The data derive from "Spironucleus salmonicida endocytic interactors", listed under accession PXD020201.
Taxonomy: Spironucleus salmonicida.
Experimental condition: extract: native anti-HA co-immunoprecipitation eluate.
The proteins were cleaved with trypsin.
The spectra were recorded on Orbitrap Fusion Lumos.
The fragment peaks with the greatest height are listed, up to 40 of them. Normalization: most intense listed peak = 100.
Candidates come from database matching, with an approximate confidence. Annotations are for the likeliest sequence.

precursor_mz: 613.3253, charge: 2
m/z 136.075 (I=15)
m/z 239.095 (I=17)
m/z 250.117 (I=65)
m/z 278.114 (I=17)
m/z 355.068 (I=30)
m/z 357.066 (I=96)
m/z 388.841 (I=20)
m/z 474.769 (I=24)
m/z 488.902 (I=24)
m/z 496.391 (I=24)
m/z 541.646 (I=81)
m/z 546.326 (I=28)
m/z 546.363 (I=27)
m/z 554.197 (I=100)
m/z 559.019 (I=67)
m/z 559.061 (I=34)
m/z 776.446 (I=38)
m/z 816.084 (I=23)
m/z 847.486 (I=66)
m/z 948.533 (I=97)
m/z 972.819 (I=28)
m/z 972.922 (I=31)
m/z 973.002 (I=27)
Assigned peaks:
mz,ion
776.446,y7
847.486,y8
948.533,y9
474.769,y9^2+
278.114,b2
250.117,a2
136.075,Y immonium
Possible identities: {"NYTAALKDTTK": "strong"}
Mods: none
Chemical formula: C53H88N14O19
Theoretical neutral mass: 1224.6350 Da
Mass error: +0.8 ppm
Explained intensity: 33%
Bonds covered: 3 of 10
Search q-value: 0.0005
Protein match: Chaperone protein DnaJ (SS50377_16409, V6LGZ6)
Protein's organism: Spironucleus salmonicida
Order taken from the database: N1-Y2, A5-K11